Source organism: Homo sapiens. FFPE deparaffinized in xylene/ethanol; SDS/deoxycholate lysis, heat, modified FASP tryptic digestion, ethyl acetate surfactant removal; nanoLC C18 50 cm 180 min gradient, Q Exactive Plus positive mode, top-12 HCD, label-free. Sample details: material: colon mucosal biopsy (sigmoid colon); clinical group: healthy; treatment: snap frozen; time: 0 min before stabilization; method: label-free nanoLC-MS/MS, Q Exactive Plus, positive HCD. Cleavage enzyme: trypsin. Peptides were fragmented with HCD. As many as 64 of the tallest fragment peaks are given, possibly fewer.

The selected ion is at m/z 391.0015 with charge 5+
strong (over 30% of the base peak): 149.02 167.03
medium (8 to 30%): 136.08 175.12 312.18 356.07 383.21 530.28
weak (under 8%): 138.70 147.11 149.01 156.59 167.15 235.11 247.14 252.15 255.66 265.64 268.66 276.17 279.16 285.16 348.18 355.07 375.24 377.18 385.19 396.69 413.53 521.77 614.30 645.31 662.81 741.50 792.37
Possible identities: {"FKVYANGQHLFDFAHR with an M+1 precursor": 0.90}
Modified residues: none
Formula: C92H128N26O22
From protein: Galectin-4 (LGALS4, P56470)
Residues: 285-300
Species: Homo sapiens
Annotation: 175.12 [y1], 312.18 [y2], 156.59 [y2++], 383.21 [y3], 530.28 [y4], 265.64 [y4++], 645.31 [y5], 792.37 [y6], 396.69 [y6++], 521.77 [y8++], 348.18 [y8+++], 614.30 [y10++], 276.17 [b2], 375.24 [b3], 662.81 [y11-NH3++], 136.08 [Y immonium]